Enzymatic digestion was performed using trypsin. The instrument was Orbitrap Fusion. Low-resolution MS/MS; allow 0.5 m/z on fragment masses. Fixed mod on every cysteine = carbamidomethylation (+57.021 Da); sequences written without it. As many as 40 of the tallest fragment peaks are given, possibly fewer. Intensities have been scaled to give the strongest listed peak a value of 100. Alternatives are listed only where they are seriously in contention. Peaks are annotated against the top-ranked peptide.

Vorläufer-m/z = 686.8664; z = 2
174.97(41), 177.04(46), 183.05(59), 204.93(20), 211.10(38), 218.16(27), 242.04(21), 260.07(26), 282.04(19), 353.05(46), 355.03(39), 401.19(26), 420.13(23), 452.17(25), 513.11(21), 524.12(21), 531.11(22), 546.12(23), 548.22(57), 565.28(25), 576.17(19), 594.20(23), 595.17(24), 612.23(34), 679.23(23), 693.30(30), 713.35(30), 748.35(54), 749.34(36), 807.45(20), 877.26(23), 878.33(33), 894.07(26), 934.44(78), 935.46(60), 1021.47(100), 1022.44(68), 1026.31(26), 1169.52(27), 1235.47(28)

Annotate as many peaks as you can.
174.97 y1 +R; 401.19 y3 +LL; 548.22 y4 +F; 748.35 y6 +SL; 934.44 y8 +GE; 1021.47 y9 +S; 204.93 b2 +GF; 177.04 a2; 935.46 y8 isotope; 1022.44 y9 isotope

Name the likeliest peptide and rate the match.
GFFSGESLFLLR (99%)

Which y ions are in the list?
y1, y3, y4, y6, y8 and y9.

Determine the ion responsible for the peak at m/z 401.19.
The peak at m/z 401.19 comes from y3, that is, the last 3 residues (LLR), charge 1+.

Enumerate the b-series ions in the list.
b2.